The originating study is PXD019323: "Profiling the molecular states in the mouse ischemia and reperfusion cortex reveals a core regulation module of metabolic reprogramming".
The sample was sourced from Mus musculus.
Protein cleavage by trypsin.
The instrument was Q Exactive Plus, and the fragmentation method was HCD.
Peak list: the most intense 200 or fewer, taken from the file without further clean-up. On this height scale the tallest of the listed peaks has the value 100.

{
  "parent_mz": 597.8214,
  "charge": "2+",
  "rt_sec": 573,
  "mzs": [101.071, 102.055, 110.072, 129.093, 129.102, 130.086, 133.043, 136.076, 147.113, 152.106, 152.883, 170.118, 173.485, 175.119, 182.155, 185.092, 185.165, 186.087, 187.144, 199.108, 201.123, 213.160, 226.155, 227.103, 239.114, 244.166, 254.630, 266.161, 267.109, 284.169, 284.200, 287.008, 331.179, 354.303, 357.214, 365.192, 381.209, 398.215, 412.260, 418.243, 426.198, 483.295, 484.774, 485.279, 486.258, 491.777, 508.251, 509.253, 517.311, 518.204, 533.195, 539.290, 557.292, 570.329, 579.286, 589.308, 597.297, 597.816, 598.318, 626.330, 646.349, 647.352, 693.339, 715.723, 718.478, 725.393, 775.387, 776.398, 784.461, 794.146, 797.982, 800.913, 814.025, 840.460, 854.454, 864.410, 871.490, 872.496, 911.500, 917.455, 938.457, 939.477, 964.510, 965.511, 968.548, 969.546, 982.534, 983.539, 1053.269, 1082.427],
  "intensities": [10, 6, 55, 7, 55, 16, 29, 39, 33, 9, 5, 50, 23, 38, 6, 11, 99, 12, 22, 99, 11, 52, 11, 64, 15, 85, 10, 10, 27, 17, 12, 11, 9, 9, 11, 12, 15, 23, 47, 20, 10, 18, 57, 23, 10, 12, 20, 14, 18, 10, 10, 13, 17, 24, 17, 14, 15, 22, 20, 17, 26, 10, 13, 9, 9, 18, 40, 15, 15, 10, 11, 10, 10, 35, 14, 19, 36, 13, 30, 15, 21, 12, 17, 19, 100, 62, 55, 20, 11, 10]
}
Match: PEPSK(+86.04)SAPAPK
Confidence: 0.90
Matched intensity: 38%
Bonds covered: 8 of 10
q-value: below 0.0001
Taxon: Mus musculus
Neutral mass: 1193.628 Da
Fragment annotation:
m/z 968.548: y9
m/z 199.108: a2
m/z 244.166: y2
m/z 227.103: b2
m/z 969.546: y9 M+1
m/z 484.774: y9^2+
m/z 129.102: y1-18
m/z 412.260: y4
m/z 871.490: y8
m/z 147.113: y1
m/z 570.329: y6
m/z 485.279: y9^2+ M+1
m/z 483.295: y5
m/z 557.292: PSK(+86.04)SA internal
m/z 130.086: y1-17
m/z 784.461: y7
m/z 854.454: y8-17
m/z 589.308: p-17^2+
m/z 872.496: y8 M+1
m/z 226.155: y2-18
m/z 486.258: PSK(+86.04)S internal
m/z 102.055: imm E